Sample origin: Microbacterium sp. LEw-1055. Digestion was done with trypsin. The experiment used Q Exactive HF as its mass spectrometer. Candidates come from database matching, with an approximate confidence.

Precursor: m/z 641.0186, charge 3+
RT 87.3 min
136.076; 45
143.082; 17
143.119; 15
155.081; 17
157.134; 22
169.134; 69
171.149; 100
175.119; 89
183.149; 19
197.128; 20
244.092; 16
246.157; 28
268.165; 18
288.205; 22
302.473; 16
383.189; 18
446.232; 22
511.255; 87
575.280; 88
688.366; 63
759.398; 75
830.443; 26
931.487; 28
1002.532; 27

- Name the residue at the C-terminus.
  That is arginine (R).

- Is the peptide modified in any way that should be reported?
  No modifications to list.

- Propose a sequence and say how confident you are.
  VVPVADQPLATAAIEEAAR
Confidence: confident, 99%
Runners-up: nothing close

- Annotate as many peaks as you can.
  [(143.08, "int(AA)"), (169.13, "int(VP-CO)"), (171.15, "a2"), (175.12, "y1"), (197.13, "int(VP)"), (244.09, "int(DQ)"), (246.16, "y2"), (268.17, "int(PVA)"), (446.23, "y4"), (511.26, "int(PVADQ)"), (575.28, "y5"), (688.37, "y6"), (759.40, "y7"), (830.44, "y8"), (931.49, "y9"), (1002.53, "y10")]

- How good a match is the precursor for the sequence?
  The calculated m/z equals 641.0178; accordingly, the error equals +1.2 ppm.

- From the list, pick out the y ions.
  y1, y2, y4, y5, y6, y7, y8, y9 and y10.